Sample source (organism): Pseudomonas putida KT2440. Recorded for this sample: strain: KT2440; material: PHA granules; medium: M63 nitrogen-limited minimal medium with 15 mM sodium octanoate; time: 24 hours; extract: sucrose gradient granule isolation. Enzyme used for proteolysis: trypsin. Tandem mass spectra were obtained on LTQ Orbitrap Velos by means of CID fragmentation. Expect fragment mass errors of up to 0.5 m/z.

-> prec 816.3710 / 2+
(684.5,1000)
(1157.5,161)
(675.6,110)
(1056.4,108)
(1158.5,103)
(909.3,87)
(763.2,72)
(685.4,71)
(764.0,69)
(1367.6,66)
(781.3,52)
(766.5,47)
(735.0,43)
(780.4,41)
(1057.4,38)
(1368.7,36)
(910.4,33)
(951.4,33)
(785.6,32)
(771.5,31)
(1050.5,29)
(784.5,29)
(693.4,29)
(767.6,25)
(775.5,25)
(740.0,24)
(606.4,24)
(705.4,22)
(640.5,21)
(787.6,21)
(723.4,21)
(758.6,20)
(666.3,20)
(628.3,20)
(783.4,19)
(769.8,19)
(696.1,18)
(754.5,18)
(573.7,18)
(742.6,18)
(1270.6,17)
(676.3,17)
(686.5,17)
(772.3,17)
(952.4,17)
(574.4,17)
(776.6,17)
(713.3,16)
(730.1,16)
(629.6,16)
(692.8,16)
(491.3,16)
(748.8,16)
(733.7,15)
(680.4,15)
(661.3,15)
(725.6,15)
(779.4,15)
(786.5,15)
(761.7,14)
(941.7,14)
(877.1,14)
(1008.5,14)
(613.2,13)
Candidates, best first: {"YTPITFDTSDE[+57.0215]SAK": "low, 55%", "YTPITFDTSD[+57.0215]ESAK": "very low, 10%"}
Neutral mass: 1630.727 Da
Fragment annotation, assuming the first: 606.4 [y5]; 693.4 [y6]; 909.3 [y8]; 1056.4 [y9]; 1157.5 [y10]; 1367.6 [y12]; 684.5 [y12 2+]; 735.0 [y13 2+]; 723.4 [b6]; 675.6 [y12-H2O 2+]; 705.4 [b6-H2O]; 910.4 [y8 iso1]; 1057.4 [y9 iso1]; 1158.5 [y10 iso1]; 1368.7 [y12 iso1]